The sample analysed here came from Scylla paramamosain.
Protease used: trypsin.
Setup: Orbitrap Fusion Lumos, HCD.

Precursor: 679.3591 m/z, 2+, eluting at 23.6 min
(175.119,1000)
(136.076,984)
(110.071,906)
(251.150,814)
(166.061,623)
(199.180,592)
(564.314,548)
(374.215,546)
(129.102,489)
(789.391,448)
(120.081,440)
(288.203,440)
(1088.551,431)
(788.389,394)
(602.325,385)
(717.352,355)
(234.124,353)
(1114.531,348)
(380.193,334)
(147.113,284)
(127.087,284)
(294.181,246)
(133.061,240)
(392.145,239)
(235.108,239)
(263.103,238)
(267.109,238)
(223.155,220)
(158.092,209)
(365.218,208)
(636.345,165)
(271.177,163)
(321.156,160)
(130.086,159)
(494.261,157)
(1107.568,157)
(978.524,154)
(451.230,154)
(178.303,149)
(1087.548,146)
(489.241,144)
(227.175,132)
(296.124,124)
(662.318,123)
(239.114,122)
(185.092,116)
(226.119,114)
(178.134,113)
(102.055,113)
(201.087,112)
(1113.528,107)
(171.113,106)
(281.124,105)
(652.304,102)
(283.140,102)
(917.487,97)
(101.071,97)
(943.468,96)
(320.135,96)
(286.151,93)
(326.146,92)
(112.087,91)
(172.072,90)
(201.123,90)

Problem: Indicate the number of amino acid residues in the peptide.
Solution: Length: 12 residues.

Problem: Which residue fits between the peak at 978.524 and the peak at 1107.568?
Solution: Gap of 129.044 observed, consistent with residue mass 129.043 for glutamate (E).

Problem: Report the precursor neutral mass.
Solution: The value is 1356.704 Da, the product of (m/z − 1.00728) and 2.

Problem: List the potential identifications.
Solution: IHEALNSVEAFK
Confidence: 99%

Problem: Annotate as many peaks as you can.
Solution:
110.071  immonium H
251.150  b2
564.314  b5
129.102  y1-18
120.081  immonium F
380.193  b3
147.113  y1
294.181  y2
223.155  a2
365.218  y3
130.086  y1-17
494.261  y4
1107.568  y10
978.524  y9
451.230  b4
102.055  immonium E

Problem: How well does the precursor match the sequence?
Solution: The m/z calculates to 679.3592, so the error is -0.1 ppm.

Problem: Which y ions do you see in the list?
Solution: y1, y2, y3, y4, y9 and y10.

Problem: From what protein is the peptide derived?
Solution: maleylacetoacetate isomerase (O3P69_003691, A0AAW0UGG4), residues 186 to 197.

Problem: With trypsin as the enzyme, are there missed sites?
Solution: There are none.